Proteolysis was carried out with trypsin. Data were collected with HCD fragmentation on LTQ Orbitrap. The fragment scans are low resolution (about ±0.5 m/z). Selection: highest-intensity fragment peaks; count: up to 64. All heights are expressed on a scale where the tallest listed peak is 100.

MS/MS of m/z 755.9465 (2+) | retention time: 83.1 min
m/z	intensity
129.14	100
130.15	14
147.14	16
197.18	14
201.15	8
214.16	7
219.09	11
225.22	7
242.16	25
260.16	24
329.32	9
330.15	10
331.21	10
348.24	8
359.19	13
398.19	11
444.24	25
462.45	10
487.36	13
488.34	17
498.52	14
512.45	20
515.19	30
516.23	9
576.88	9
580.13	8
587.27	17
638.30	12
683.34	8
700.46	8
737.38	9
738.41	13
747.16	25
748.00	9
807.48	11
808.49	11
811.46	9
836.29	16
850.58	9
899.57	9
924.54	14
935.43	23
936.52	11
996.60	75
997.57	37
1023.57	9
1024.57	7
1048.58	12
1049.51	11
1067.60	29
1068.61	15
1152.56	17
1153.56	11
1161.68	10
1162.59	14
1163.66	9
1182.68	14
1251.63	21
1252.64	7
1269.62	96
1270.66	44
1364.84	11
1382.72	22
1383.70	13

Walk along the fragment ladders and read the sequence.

Charge 2+ and m/z 755.9465 put the neutral mass of the precursor at 1509.878 Da.

With water plus a proton (19.018) as the starting point, the y ladder from the C-terminus reads:
y1 147.14: +128.12 = K/Q
y2 260.16: +113.02 = L/I
y3 359.19: +99.03 = V
y4 488.34: +129.15 = E
y5 587.27: +98.93 = V
y6 700.46: +113.19 = L/I
y8 899.57: +199.11 = a gap (could be A + K/Q, in either order)
y9 996.60: +97.03 = P
y10 1067.60: +71.00 = A
y11 1182.68: +115.08 = D
y12 1269.62: +86.94 = S
y13 1382.72: +113.10 = L/I
From the last y ion to the whole peptide (MH+): 128.17 = K/Q

Here is the b series, read from the N-terminus and starting from a proton (1.007):
b2 242.16: +241.15 = a gap (could be K/Q + L/I, in either order)
b3 329.32: +87.16 = S
b4 444.24: +114.92 = D
b5 515.19: +70.95 = A
b7 683.34: +168.15 = a gap (could be A + P, in either order)
b9 924.54: +241.20 = a gap (could be K/Q + L/I, in either order)
b10 1023.57: +99.03 = V
b11 1152.56: +128.99 = E
b12 1251.63: +99.07 = V
b13 1364.84: +113.21 = L/I
Gap between the last b ion and the whole peptide (MH+, less water): 128.04 = K/Q

Given the precursor mass, the b ion at 683.34 and the y ion at 899.57 break bonds that are 71.02 apart: A
Given the precursor mass, the b ion at 683.34 and the y ion at 700.46 break bonds that are 128.09 apart: K/Q

The peptide comes out as KISDAPAQIVEVLK, calculated mass 1509.877 Da. The ladders do not distinguish L from I or K from Q.

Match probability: 99%
Marked peaks:
- 147.14: y1
- 260.16: y2
- 359.19: y3
- 488.34: y4
- 587.27: y5
- 700.46: y6
- 899.57: y8
- 996.60: y9
- 1067.60: y10
- 1182.68: y11
- 1269.62: y12
- 1382.72: y13
- 242.16: b2
- 329.32: b3
- 444.24: b4
- 515.19: b5
- 683.34: b7
- 924.54: b9
- 1023.57: b10
- 512.45: b10 2+
- 1152.56: b11
- 576.88: b11 2+
- 1251.63: b12
- 1364.84: b13
- 129.14: y1-H2O
- 225.22: b2-NH3
- 214.16: a2
- 811.46: b8 or y7-NH3
- 747.16: precursor-H2O 2+
- 516.23: b5 isotope
- 997.57: y9 isotope
- 1024.57: b10 isotope
- 1068.61: y10 isotope
- 1153.56: b11 isotope
- 1270.66: y12 isotope
- 1383.70: y13 isotope